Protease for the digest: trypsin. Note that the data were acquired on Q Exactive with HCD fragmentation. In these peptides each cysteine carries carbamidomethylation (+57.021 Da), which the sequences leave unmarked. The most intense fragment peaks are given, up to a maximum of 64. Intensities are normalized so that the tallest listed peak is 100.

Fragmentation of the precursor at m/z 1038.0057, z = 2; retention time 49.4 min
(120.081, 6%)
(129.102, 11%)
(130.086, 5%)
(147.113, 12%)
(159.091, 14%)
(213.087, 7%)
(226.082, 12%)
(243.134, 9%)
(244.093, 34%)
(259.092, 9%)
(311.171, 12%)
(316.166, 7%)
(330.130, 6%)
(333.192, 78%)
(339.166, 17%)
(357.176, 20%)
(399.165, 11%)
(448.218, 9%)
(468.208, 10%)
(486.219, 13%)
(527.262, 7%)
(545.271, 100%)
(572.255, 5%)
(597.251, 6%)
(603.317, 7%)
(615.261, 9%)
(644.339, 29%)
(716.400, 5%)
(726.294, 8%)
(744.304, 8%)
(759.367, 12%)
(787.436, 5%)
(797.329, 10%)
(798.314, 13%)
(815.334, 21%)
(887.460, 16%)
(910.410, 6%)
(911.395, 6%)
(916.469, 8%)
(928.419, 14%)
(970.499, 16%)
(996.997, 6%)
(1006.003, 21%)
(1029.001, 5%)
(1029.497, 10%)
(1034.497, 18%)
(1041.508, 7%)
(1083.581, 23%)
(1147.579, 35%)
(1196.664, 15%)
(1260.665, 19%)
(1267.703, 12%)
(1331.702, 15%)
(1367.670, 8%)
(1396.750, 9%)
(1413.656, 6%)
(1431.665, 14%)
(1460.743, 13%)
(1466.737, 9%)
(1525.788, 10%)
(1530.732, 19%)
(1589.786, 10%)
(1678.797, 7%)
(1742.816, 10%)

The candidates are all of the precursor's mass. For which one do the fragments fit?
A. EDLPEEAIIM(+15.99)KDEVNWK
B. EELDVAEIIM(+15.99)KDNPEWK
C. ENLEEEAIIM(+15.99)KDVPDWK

Answer: C

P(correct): 0.99
Assigned peaks: y1 147.113; y2 333.192; y3 448.218; y4 545.271; y5 644.339; y6 759.367; y7 887.460; y8 1034.497; y9 1147.579; y10 1260.665; y11 1331.702; y12 1460.743; y13 1589.786; b2 244.093; b3 357.176; b4 486.219; b5 615.261; b6 744.304; b7 815.334; b8 928.419; b9 1041.508; b12 1431.665; b13 1530.732; b15 1742.816; y1-18 129.102; y1-17 130.086; y2-17 316.166; y4-18 527.262; y8-64 970.499; y9-64 1083.581; y10-64 1196.664; y11-64 1267.703; y12-64 1396.750; y13-64 1525.788; b2-18 226.082; b3-18 339.166; b4-18 468.208; b5-18 597.251; b6-18 726.294; b7-18 797.329; b7-17 798.314; b8-18 910.410; b8-17 911.395; b12-64 1367.670; b12-18 1413.656; b13-64 1466.737; parent-64^2 1006.003; parent-18^2 1029.001; parent-17^2 1029.497; int. PD 213.087; int. LE 243.134; int. EE 259.092; int. EEA 330.130; int. PDW 399.165; imm W 159.091